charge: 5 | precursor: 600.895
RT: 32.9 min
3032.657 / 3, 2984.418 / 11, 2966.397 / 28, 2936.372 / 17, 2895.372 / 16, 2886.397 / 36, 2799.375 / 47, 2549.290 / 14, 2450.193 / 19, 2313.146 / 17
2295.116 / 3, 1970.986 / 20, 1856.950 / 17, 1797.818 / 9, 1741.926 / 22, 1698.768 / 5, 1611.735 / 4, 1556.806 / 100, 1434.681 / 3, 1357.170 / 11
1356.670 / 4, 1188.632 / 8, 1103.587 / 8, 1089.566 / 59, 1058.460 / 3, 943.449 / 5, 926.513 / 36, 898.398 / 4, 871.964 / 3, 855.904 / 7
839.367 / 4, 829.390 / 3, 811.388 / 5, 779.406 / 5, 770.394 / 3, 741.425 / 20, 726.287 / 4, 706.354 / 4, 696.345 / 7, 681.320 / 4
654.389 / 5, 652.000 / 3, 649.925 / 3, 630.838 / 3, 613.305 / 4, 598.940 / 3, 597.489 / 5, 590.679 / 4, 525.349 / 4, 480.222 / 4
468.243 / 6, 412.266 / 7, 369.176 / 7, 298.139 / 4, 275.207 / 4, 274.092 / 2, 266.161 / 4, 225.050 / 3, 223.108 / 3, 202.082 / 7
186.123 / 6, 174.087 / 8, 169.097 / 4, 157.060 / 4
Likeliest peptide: NSSYVHGGLDNN(deam)GKPAEAVYGQSEIHKK (prob. 45%) / NSSYVHGGLDN(deam)NGKPAEAVYGQSEIHKK (prob. 5%) / other (prob. 50%)
Same sequence; the site is what is uncertain.
Observed mass: 2999.439 Da
Peak annotations, taking the likeliest candidate:
- 275.21: y2
- 412.27: y3
- 525.35: y4
- 654.39: y5
- 741.43: y6
- 1089.57: y9
- 1188.63: y10
- 1556.81: y14
- 1741.93: y16
- 1856.95: y17
- 1970.99: y18
- 2313.15: y22
- 2450.19: y23
- 2549.29: y24
- 1356.67: y25++
- 2799.38: y26
- 2886.40: y27
- 202.08: b2
- 770.39: y14-NH3++
- 2295.12: y22-H2O
- 898.40: b9-NH3
- 174.09: a2
- 597.49: precursor-NH3^5
- 169.10: internal-PA
- 186.12: internal-GK
- 266.16: internal-HK
- 298.14: internal-PAE
- 369.18: internal-PAEA
- 468.24: internal-PAEAV
- 1357.17: y25++ iso1

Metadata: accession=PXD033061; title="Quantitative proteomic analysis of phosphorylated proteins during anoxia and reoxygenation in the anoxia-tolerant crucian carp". The sample was obtained from Carassius carassius. Conditions of this sample: material: brain; extract: phosphopeptides (TiO2 enrichment). Peptides were generated by digestion with trypsin. Instrument of acquisition: Q Exactive.